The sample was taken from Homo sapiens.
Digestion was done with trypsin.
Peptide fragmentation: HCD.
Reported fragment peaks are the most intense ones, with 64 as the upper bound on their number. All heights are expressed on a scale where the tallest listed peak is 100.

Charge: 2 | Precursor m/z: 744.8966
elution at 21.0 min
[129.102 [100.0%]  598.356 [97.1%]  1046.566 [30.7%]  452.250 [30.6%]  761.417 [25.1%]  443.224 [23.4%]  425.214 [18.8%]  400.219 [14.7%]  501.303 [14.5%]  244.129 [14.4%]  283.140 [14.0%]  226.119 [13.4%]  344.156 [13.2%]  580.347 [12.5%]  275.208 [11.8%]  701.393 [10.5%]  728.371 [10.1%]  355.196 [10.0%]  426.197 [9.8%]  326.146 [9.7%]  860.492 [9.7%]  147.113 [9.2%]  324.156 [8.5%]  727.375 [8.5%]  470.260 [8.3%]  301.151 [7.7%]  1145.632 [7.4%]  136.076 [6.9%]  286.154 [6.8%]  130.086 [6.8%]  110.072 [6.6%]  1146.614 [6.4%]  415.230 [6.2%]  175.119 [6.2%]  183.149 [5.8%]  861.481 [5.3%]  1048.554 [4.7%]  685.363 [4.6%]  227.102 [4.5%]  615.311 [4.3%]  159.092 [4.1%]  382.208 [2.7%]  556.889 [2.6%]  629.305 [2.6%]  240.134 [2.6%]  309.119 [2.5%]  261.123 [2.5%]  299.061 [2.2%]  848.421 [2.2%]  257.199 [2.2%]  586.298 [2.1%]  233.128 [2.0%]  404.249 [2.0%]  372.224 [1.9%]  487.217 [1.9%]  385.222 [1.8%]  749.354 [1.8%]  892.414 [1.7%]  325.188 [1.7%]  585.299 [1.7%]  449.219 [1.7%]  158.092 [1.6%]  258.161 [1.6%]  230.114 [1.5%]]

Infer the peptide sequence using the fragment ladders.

Given a precursor m/z of 744.8966 and a charge of 2+, the neutral mass equals 1487.779 Da.

From the C-terminus, the y series, with water plus one proton (19.018) as its origin:
y1 147.113: +128.095 = K
y2 275.208: +128.095 = K
y3 404.249: +129.041 = E
y4 501.303: +97.054 = P
y5 598.356: +97.053 = P
y6 761.417: +163.061 = Y
y7 860.492: +99.075 = V
y8 1046.566: +186.074 = W
y9 1145.632: +99.066 = V
Step from the last y ion to MH+: 343.15 = a gap, left open

b-ion ladder, read starting at the N-terminus, from a single proton (1.007):
b 344.156: +343.149 = a gap, left open
b 443.224: +99.068 = V
b 629.305: +186.081 = W
b 728.371: +99.066 = V

Combined: <gap 343.149>VWVYPPEKK. These steps give only the mass of each gap.

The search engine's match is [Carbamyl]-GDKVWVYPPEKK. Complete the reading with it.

Gap 343.149 -> [Carbamyl]-GDK (343.149)
The peptide's calculated mass is 1487.777 Da.

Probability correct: 99%
Ion assignments: 129.102 [y1-H2O] | 130.086 [y1-NH3] | 136.076 [Y immonium] | 147.113 [y1] | 159.092 [W immonium] | 227.102 [internal-PE] | 233.128 [internal-YP-CO] | 244.129 [internal-DK] | 257.199 [y2-H2O] | 258.161 [internal-VW-CO] | 261.123 [internal-YP] | 275.208 [y2] | 286.154 [internal-VW] | 324.156 [internal-PPE] | 326.146 [b3-H2O] | 344.156 [b3] | 355.196 [internal-PEK] | 385.222 [internal-VWV] | 404.249 [y3] | 415.230 [a4] | 425.214 [b4-H2O] | 426.197 [b4-NH3] | 443.224 [b4] | 449.219 [internal-WVY] | 452.250 [internal-PPEK] | 487.217 [internal-YPPE] | 501.303 [y4] | 580.347 [y5-H2O] | 598.356 [y5] | 629.305 [b5] | 728.371 [b6] | 761.417 [y6] | 860.492 [y7] | 1046.566 [y8] | 1145.632 [y9]